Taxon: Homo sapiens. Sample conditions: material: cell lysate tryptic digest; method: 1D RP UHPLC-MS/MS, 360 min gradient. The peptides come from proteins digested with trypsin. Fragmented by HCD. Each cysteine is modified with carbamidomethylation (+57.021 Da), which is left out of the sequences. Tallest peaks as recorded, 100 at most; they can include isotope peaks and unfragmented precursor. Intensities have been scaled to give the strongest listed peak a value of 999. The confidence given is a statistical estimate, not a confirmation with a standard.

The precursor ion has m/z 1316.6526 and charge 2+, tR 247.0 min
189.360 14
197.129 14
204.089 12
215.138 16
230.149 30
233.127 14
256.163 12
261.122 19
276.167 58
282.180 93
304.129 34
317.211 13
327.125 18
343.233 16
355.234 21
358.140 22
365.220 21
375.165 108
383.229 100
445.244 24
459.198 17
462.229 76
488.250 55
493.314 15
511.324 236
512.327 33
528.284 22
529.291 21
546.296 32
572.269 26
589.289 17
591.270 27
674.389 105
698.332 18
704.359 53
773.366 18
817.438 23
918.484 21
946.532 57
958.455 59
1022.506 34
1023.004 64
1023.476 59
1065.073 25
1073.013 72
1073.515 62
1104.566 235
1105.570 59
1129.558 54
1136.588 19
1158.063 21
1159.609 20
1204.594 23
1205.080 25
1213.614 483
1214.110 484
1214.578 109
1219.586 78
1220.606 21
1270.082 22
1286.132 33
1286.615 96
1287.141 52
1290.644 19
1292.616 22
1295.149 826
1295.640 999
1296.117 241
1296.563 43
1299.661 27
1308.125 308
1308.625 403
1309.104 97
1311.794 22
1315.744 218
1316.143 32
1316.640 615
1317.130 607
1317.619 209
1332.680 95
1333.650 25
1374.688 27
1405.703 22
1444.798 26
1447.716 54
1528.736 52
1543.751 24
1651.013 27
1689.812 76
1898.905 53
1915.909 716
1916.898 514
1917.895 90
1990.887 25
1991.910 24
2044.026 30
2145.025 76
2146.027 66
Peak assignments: y16 (1915.91); prec^2 (1316.64); prec^2+i (1317.13); y16+i (1916.90); y21^2+i (1214.11); y21^2 (1213.61); prec-NH3^2+i (1308.63); prec-NH3^2 (1308.13); int. PALTK (511.32); y9 (1104.57); b3 (375.17); int. PALT (383.23); y11 (1332.68); int. PAL (282.18); y16+2i (1917.90); y10 (1219.59); y4 (462.23); y18 (2145.03); y14 (1689.81); y18^2 (1073.01); y18+i (2146.03); y17^2+i (1023.00); y18^2+i (1073.52); y9+i (1105.57); y16^2 (958.46); y2 (276.17); b4 (488.25); y19^2 (1129.56); y12 (1447.72); y16-NH3 (1898.91); y6 (704.36); b13 (1528.74); b2 (304.13); y17^2 (1022.51); int. PALTK+i (512.33); y17 (2044.03); int. TK (230.15); y5 (591.27); y21-NH3^2 (1205.08); y21-H2O^2 (1204.59); y7 (817.44); b21-H2O^2 (1220.61); y8 (918.48); b5 (589.29); int. LT (215.14); int. LTK (343.23); int. LT-H2O (197.13)
Proposed sequence: (carb)-YPALTKPENQDIDWTLLEGETR
Confidence: confident, 99%
Modified residues: carbamylation on the N-terminus
Elemental formula: C116H178N30O40
Monoisotopic mass: 2631.2817 Da
Precursor error: +3.4 ppm
Intensity explained: 62%
Cleavages seen: 17 of 21
Protein match: Plastin-3 (PLS3, P13797)
Position in protein: 377-398
Species: Homo sapiens
Precursor neutral mass: 2631.291 Da
Order not fixed by the main ion series: P7-E8, N9-Q10, G19-E20, T21-R22